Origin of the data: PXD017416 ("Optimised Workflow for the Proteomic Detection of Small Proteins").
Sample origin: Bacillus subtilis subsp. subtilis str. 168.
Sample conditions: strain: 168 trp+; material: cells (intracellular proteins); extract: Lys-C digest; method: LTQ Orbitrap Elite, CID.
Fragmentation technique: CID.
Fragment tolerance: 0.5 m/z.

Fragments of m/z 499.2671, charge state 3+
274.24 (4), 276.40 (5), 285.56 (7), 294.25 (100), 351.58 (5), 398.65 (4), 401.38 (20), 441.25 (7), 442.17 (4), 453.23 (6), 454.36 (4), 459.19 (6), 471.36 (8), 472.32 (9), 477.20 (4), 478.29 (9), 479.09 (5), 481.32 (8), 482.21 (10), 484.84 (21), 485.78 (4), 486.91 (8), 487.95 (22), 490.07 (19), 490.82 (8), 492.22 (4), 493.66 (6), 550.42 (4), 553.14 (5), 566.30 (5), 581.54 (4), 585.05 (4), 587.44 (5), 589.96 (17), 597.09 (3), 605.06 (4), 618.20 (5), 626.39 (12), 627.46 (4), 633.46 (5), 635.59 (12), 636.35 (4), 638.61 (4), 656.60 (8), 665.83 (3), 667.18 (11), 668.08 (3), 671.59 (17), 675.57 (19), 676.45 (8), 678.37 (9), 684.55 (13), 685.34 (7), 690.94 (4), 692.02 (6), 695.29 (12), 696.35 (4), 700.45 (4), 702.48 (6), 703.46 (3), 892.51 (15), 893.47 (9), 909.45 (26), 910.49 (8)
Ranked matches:
* (+26)-KYTFEVDVRANK	0.80
* another sequence or form	0.20
Identified fragments: 294.25: y5++; 909.45: b7; 401.38: y7++; 675.57: b11++; 589.96: y10++; 671.59: y11++; 695.29: b5; 678.37: b5-NH3; 910.49: b7 13C; 702.48: y6; 566.30: b4; 587.44: y5; 696.35: b5 13C; 703.46: y6 13C